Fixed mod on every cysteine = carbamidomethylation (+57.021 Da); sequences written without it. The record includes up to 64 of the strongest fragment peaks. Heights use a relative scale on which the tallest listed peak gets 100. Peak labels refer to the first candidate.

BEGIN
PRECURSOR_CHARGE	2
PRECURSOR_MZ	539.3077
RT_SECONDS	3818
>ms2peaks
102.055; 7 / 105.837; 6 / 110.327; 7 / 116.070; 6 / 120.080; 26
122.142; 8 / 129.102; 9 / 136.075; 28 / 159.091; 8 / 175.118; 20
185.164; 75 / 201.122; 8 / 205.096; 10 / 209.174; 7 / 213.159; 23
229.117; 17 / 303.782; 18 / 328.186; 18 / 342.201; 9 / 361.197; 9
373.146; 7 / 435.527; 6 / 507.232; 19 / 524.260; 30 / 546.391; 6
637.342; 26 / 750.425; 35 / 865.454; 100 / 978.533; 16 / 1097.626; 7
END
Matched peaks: 136.075 [immonium Y]; 159.091 [immonium W]; 175.118 [y1]; 185.164 [a2]; 201.122 [internal-ID-CO]; 213.159 [b2]; 229.117 [internal-ID]; 328.186 [b3]; 342.201 [internal-IDL]; 361.197 [y2]; 507.232 [y3-NH3]; 524.260 [y3]; 637.342 [y4]; 750.425 [y5]; 865.454 [y6]; 978.533 [y7]
Candidate: VIDLIYWR
Confidence: secure
Runners-up: none
Modifications: none
Elemental formula: C53H80N12O12
Calculated monoisotopic mass: 1076.6019 Da
Mass error: -0.9 ppm
Matched intensity: 77%
Backbone bonds with an ion: 7 of 7
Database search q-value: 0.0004
Source protein: Reticulon-like protein (LOC116292711, A0A6P8HLT4)
Precursor neutral mass: 1076.601 Da
Residues the ladder does not order: none

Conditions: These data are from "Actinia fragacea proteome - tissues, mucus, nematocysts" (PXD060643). organism=Actinia fragacea. Proteins were subjected to digestion with trypsin. Fragment spectra were generated by HCD and measured on Q Exactive HF.